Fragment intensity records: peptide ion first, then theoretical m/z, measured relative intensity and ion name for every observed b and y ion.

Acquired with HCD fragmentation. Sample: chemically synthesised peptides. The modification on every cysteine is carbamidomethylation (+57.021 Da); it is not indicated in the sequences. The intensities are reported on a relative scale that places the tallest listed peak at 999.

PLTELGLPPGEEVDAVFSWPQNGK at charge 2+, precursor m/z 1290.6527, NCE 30
211.144	114	b2
312.192	195	b3
318.177	85	y3
441.234	367	b4
543.289	999	y5
554.318	187	b5
611.340	485	b6
724.424	329	b7
729.368	104	y6
816.400	84	y7
928.944	760	y17++
963.468	115	y8
1133.574	85	y10
1856.881	321	y17

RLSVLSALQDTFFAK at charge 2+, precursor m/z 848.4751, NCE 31
147.113	509	y1
218.150	798	y2
270.192	39	b2
364.227	71	b7++
365.218	739	y3
420.769	212	b8++
456.293	120	b4
484.798	91	b9++
512.287	267	y4
542.311	212	b10++
569.377	268	b5
592.835	497	b11++
613.334	642	y5
656.409	210	b6
666.370	69	b12++
727.446	464	b7
739.904	50	b13++
775.422	17	b14++
840.530	661	b8
856.420	89	y7
968.589	399	b9
1040.541	43	y9
1083.616	999	b10
1127.573	92	y10
1184.663	480	b11
1240.657	44	y11
1331.732	601	b12
1426.758	19	y13
1478.800	291	b13
1539.842	25	y14
1549.837	218	b14

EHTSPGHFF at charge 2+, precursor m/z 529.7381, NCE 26
166.086	147	y1
267.109	999	b2
313.155	440	y2
368.156	207	b3
373.664	530	b7++
447.199	578	b8++
450.214	74	y3
455.188	78	b4
465.217	268	y8++
507.235	59	y4
604.288	755	y5
609.263	96	b6
691.320	476	y6
746.322	282	b7
792.367	766	y7

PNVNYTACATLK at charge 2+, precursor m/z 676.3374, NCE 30
147.113	285	y1
212.103	999	b2
260.197	100	y2
311.171	314	b3
361.245	45	y3
425.214	119	b4
588.278	78	b5
592.312	105	y5
663.349	192	y6
764.397	464	y7
927.460	374	y8
1041.503	569	y9
1140.572	345	y10
1254.615	224	y11

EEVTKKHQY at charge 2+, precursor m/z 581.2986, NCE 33
259.092	805	b2
310.140	527	y2
447.199	850	y3
452.256	571	y7++
703.389	635	y5
804.436	999	y6

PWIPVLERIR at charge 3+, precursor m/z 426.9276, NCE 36
175.119	108	y1
222.656	21	y3++
284.139	245	b2
288.203	34	y2
343.719	23	y5++
393.253	45	y6++
397.223	19	b3
441.780	999	y7++
444.304	54	y3
494.276	4	b4
498.322	224	y8++
573.347	35	y4
591.361	73	y9++
686.431	79	y5
785.499	56	y6
882.552	241	y7
995.636	5	y8

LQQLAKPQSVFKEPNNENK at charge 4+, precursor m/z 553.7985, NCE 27
147.113	80	y1
242.150	527	b2
261.156	82	y2
358.172	76	y6++
370.208	66	b3
510.923	77	y13+++
553.621	464	y14+++
560.275	84	y9++
577.300	257	y15+++
614.995	379	y16+++
653.325	95	y11++
657.681	999	y17+++
689.360	52	b18+++
700.367	58	y18+++
715.337	133	y6
765.881	241	y13++
844.380	59	y7
865.447	141	y15++

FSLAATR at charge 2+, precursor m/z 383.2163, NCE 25
175.119	48	y1
235.108	269	b2
266.166	67	y5++
276.167	42	y2
309.682	7	y6++
347.204	278	y3
348.192	30	b3
418.241	759	y4
531.325	999	y5
618.357	771	y6

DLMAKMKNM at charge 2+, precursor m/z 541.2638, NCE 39
150.058	208	y1
229.118	999	b2
264.101	209	y2
326.169	31	y5++
360.159	285	b3
361.688	84	y6++
392.196	406	y3
409.717	11	b7++
427.208	104	y7++
431.196	110	b4
466.738	17	b8++
483.750	22	y8++
523.237	236	y4
559.291	14	b5
651.332	226	y5
690.331	87	b6
722.369	383	y6
818.426	37	b7
853.409	181	y7
932.469	11	b8

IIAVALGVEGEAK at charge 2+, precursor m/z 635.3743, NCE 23
147.113	254	y1
218.150	78	y2
227.175	999	b2
298.213	454	b3
397.281	232	b4
404.214	118	y4
468.318	336	b5
581.402	223	b6
632.325	339	y6
689.346	911	y7
802.430	344	y8
873.468	502	y9
972.536	147	y10
1043.573	542	y11